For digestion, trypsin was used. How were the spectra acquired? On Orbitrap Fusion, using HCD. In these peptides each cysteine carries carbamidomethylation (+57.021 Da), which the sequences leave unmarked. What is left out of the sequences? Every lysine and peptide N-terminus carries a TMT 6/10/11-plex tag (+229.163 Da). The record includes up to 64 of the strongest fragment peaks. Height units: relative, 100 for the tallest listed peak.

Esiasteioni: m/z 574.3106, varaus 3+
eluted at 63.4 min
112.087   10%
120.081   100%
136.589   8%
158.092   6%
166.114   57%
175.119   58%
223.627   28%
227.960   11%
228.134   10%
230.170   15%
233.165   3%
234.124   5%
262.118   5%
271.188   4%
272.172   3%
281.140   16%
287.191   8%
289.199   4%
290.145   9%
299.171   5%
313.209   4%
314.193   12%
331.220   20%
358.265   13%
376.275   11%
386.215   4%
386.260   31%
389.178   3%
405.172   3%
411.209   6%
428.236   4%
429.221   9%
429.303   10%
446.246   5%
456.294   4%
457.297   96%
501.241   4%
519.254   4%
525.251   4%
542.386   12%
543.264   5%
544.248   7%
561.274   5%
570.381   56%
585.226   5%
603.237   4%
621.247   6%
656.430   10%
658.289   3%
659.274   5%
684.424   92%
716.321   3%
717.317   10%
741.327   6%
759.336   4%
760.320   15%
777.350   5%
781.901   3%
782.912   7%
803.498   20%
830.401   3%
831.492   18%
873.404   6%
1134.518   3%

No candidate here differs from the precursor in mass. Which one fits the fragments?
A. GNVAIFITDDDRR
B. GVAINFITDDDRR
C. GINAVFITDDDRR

Which one? B, GVAINFITDDDRR. Series b and y, matched ions: 13 for A, 16 for B and 13 for C.

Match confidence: near certain
Matched peaks: 112.087: Imm-R-NH3, 120.081: Imm-F, 158.092: y1-NH3, 166.114: y2++, 175.119: y1, 223.627: y3++, 228.134: internal IN, 230.170: cleaved tag, 234.124: internal NF-CO, 262.118: internal NF, 281.140: y4++, 287.191: b1, 299.171: internal AIN, 313.209: y2-H2O, 314.193: y2-NH3, 331.220: y2, 358.265: a2, 386.260: b2, 389.178: y6++, 428.236: y3-H2O, 429.221: y3-NH3, 429.303: a3, 446.246: y3, 457.297: b3, 519.254: y8++, 542.386: a4, 543.264: y4-H2O, 544.248: y4-NH3, 561.274: y4, 570.381: b4, 656.430: a5, 658.289: y5-H2O, 659.274: y5-NH3, 684.424: b5, 759.336: y6-H2O, 760.320: y6-NH3, 777.350: y6, 803.498: a6, 831.492: b6, 873.404: y7-NH3, 1134.518: y9-NH3